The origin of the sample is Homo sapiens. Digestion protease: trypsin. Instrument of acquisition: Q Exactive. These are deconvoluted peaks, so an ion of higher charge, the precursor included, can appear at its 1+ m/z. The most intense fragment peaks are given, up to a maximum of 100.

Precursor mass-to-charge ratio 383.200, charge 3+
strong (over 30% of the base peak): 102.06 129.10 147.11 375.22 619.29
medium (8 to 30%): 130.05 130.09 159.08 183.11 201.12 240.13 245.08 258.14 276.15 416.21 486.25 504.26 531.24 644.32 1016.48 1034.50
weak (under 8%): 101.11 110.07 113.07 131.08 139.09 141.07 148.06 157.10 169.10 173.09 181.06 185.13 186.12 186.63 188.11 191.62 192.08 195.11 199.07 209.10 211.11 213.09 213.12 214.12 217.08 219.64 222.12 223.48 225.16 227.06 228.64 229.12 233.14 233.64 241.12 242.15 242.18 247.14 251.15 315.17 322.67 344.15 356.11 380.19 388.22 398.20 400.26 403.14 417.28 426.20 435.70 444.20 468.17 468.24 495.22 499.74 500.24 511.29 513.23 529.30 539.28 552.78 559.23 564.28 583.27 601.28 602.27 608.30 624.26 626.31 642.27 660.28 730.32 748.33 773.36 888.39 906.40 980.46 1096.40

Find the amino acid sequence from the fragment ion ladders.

Charge 3+ and m/z 383.200 put the neutral mass of the precursor at 1146.578 Da.

y ladder as read from the C-terminus, with water plus a proton (19.018) as the base:
y1 147.11: +128.09 = K
y2 276.15: +129.04 = E
y3 375.22: +99.07 = V
y4 504.26: +129.04 = E
y5 619.29: +115.03 = D
y6 748.33: +129.04 = E
y8 906.40: +158.07 = maybe A + S, or G + T; order not shown
y9 1034.50: +128.10 = K
MH+ exceeds the last y ion by 113.09, corresponding to L/I

b ions: N-terminus first, starting mass one proton (1.007):
b2 242.18: +241.17 = maybe K + L/I; order not shown
b4 400.26: +158.08 = maybe A + S, or G + T; order not shown
b5 529.30: +129.04 = E
b6 644.32: +115.02 = D
b7 773.36: +129.04 = E
Between the last b ion and the whole peptide (MH+ - H2O): 356.21 = an unresolved gap

Combined: LK[158.08]EDEVEK. These steps give only the mass of each gap. Leu and Ile weigh the same, so both are written L.

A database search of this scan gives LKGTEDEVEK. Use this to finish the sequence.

158.08 Da is GT, whose residues add up to 158.069.
Its calculated mass is 1146.577 Da, and the precursor gives 1146.578.

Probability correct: 99%
Fragment assignments:
147.11,y1
276.15,y2
375.22,y3
188.11,y3 2+
504.26,y4
619.29,y5
748.33,y6
906.40,y8
1034.50,y9
242.18,b2
400.26,b4
529.30,b5
644.32,b6
322.67,b6 2+
773.36,b7
129.10,y1-H2O
130.09,y1-NH3
258.14,y2-H2O
486.25,y4-H2O
601.28,y5-H2O
730.32,y6-H2O
888.39,y8-H2O
1016.48,y9-H2O
225.16,b2-NH3
191.62,b4-H2O 2+
511.29,b5-H2O
626.31,b6-H2O
131.08,internal GT-CO
141.07,internal GT-H2O
159.08,internal GT
186.12,internal KG
201.12,internal EV-CO
211.11,internal EV-H2O
217.08,internal ED-CO
227.06,internal ED-H2O
229.12,internal EV
245.08,internal ED
344.15,internal DEV
403.14,internal GTED
416.21,internal KGTE
101.11,imm K
102.06,imm E